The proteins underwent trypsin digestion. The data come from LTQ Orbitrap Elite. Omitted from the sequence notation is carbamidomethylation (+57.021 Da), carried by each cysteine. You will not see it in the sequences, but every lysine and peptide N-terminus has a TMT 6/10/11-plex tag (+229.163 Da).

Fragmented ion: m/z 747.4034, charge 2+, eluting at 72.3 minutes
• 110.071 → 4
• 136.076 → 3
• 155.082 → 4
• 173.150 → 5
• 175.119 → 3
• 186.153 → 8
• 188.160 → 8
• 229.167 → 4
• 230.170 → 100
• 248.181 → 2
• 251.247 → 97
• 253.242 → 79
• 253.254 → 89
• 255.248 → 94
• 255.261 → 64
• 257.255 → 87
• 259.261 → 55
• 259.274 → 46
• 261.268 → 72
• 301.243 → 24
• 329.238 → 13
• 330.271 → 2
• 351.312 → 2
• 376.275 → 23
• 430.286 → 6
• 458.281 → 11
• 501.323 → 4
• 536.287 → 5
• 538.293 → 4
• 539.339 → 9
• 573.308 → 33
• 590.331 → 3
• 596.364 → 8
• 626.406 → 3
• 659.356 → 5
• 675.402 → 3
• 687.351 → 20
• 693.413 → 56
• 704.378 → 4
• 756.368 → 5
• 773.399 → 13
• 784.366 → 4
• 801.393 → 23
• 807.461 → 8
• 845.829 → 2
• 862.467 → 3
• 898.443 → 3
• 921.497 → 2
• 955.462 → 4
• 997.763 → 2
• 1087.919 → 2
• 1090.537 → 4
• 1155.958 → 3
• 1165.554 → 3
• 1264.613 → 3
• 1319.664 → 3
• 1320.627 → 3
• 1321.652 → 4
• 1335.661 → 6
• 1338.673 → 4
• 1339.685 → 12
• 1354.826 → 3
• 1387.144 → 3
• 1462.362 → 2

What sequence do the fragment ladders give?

With a charge of 2+, the precursor at m/z 747.4034 amounts to 1492.792 Da as a neutral molecule.

In the y series, reading runs from the C-terminus and begins at water plus a proton (19.018):
y1 376.275: +357.257 = K(+229.16)
y2 539.339: +163.064 = Y
y3 596.364: +57.025 = G
y4 693.413: +97.049 = P
y5 807.461: +114.048 = N
y6 921.497: +114.036 = N
Delta mass, final y ion to intact peptide (MH+): 572.30 = an open gap

From a start of one proton (1.007), the b ions read from the N-terminal end:
b1 329.238: +328.231 = V with the terminal +229.16
b2 458.281: +129.043 = E
b3 573.308: +115.027 = D
b4 687.351: +114.043 = N
b5 801.393: +114.042 = N
b6 898.443: +97.050 = P
b7 955.462: +57.019 = G
The whole peptide (MH+ - H2O) lies 520.33 above the last b ion, matching a gap, perhaps K(+229.16) + Y

VEDNNPGYK matches; calculated mass 1492.793 Da.

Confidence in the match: 0.99
Peak assignments:
mz,ion
376.275,y1+
539.339,y2+
596.364,y3+
693.413,y4+
807.461,y5+
921.497,y6+
329.238,b1+
458.281,b2+
573.308,b3+
687.351,b4+
801.393,b5+
898.443,b6+
955.462,b7+
675.402,y4-H2O+
784.366,b5-NH3+
301.243,a1+
430.286,a2+
659.356,a4+
773.399,a5+
136.076,imm Y
230.170,cleaved tag